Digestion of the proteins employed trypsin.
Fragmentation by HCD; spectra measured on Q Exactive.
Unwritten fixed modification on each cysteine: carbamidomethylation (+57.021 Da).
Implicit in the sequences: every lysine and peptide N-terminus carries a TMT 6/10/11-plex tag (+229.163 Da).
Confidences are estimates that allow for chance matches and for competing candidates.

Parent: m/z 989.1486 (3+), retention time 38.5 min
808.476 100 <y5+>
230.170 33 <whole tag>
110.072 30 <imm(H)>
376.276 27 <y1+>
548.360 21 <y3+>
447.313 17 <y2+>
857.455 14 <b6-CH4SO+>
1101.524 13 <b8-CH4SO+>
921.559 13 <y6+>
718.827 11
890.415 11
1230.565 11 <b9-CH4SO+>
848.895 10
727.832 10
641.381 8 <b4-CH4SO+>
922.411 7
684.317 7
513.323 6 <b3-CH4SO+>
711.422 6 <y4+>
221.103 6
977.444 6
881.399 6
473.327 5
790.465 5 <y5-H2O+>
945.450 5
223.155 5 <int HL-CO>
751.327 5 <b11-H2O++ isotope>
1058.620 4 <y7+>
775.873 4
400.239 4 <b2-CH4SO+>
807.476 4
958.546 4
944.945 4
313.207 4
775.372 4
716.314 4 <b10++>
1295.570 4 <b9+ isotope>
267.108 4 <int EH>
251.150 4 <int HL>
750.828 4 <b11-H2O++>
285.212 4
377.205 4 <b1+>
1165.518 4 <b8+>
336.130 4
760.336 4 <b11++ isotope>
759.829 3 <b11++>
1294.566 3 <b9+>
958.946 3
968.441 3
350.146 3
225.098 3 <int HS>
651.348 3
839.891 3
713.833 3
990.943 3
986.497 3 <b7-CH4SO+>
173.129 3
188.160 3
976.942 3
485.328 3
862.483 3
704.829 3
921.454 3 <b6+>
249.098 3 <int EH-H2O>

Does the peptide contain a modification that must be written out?
Yes (oxidation on M1 and oxidation on M14).

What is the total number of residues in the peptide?
Residue count: 21.

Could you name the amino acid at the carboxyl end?
Lysine, written K.

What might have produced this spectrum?
M(ox)SLQTDEDEHSIEM(ox)HLPYTAK - 99%

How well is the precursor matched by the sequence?
Computed m/z 989.1490, giving -0.4 ppm error.

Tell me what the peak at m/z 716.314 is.
m/z 716.314: b10++, the first 10 residues (MSLQTDEDEH), charge 2+.